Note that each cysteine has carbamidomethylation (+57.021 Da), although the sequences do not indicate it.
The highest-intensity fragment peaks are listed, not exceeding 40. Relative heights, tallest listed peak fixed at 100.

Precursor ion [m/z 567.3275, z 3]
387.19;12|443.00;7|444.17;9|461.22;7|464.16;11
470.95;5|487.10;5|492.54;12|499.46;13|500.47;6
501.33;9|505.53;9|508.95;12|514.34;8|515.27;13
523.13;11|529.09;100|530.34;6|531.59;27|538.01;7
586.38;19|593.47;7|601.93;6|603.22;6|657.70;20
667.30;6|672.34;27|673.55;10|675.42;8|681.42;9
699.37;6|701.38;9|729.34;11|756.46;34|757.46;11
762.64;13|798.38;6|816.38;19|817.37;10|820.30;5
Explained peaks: y_4 at 387.19 | b_10^2+ at 501.33 | y_5 at 515.27 | y_16^3+ at 529.09 | y_6 at 586.38 | b_12^2+ at 593.47 | b_6 at 672.34 | y_7-H2O at 681.42 | y_7 at 699.37 | a_7 at 701.38 | b_7 at 729.34 | y_8 at 756.46 | y_8 isotope at 757.46 | b_15^2+ at 762.64 | b_8-H2O at 798.38 | b_8 at 816.38 | b_8 isotope at 817.37
Match: DSRTVLGSKGIAKPLSA (99%)
PTMs: none
Formula: C73H130N22O24
Mass error: -1.3 ppm
Intensity explained: 59%
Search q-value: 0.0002
Organism: Schizosaccharomyces pombe
Precursor neutral mass: 1698.961 Da

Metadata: Sample from Schizosaccharomyces pombe OY26. Sample conditions: strain: oy26; material: whole cell lysate; extract: in-gel digest with AspN. Proteolysis was carried out with Asp-N. The instrument was LTQ Orbitrap Elite, and the fragmentation method was CID. Expect fragment mass errors of up to 0.5 m/z.